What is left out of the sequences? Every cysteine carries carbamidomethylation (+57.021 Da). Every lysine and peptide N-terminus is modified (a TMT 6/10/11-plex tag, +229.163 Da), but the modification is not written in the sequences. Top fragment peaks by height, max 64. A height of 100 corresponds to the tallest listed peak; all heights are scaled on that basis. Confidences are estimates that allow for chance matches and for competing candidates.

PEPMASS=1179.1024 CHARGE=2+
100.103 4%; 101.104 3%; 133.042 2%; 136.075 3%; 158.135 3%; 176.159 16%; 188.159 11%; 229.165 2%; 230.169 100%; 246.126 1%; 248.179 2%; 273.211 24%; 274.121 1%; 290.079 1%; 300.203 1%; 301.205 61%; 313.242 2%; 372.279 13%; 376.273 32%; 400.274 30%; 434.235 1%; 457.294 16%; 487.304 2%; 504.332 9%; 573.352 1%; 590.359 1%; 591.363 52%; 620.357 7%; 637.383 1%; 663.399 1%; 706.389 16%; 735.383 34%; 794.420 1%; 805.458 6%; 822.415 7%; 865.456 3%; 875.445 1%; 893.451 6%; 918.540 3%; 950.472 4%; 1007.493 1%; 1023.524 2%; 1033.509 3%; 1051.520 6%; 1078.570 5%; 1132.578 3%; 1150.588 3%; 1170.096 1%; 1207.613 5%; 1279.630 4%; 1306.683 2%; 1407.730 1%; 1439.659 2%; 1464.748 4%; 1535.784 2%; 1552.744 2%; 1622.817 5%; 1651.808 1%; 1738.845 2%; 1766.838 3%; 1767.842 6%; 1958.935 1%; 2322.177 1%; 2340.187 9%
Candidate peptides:
1) AVGYDSAGTVECLVDSQK [99%]
Formula: C95[13C]8H167N23[15N]2O35S
Calculated monoisotopic mass: 2356.1986 Da
Matched intensity: 88%
Bond coverage: 17 of 17
Protein: Propionyl-CoA carboxylase alpha chain, mitochondrial (NEMVEDRAFT_v1g171935, A7SLP5)
Fragment assignments:
230.17	cleaved tag
301.21	b1
591.36	y3
735.38	b5
376.27	y1
400.27	b2
273.21	a1
457.29	b3
706.39	y4
372.28	a2
504.33	y2
822.42	b6
620.36	b4
893.45	b7
805.46	y5
1051.52	b9
1078.57	y7
1207.61	y8
1622.82	y13
950.47	b8
1464.75	y11
1279.63	b11
918.54	y6
1033.51	b9-H2O
1150.59	b10
1132.58	b10-H2O
865.46	a7
136.08	Y immonium
1766.84	b15
1306.68	y9
1439.66	b12
1738.85	a15
487.30	y2-NH3
133.04	C(cam) immonium
1552.74	b13
1535.78	y12
1023.52	a9
290.08	int(EC)
794.42	a6
875.45	b7-H2O
1170.10	p-H2O++
573.35	y3-H2O
1651.81	b14
246.13	int(CL-CO)
274.12	int(CL)
1407.73	y10

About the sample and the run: Origin (species): Nematostella vectensis. Conditions of this sample: material: decellularized mesoglea (extracellular matrix). Digestion enzyme: trypsin. Mass spectrometer used: Q Exactive.